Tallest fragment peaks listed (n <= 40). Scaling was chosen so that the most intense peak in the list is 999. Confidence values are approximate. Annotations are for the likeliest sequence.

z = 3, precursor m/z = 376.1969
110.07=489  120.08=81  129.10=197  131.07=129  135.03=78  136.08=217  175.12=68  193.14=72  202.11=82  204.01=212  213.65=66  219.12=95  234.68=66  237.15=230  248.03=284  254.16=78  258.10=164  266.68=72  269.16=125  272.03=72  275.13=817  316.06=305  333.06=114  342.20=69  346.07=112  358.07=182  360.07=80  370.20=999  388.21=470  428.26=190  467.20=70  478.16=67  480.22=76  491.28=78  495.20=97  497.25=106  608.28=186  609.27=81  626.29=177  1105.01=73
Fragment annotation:
269.16	y(2)
497.25	y(4)
626.29	y(5)
275.13	b(2)
388.21	b(3)
480.22	y(4)-NH3
608.28	y(5)-H2O
609.27	y(5)-NH3
495.20	ENNH internal
110.07	imm(H)
Peptide call: HHIIENNHI
Est. probability: 99%
Other candidates: none in contention
PTMs: none
Precursor mass error: +0.8 ppm
Intensity explained: 36%
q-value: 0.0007
Observed mass: 1125.569 Da

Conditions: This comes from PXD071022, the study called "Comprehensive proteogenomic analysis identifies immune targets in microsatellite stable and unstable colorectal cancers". This one is from Homo sapiens. Recorded for this sample: material: primary tumor tissue (colon); clinical group: colorectal adenocarcinoma; extract: HLA class I peptides (W6/32 immunoprecipitation). The spectra come from peptides that were not subjected to protease digestion. Data were collected on Orbitrap Ascend.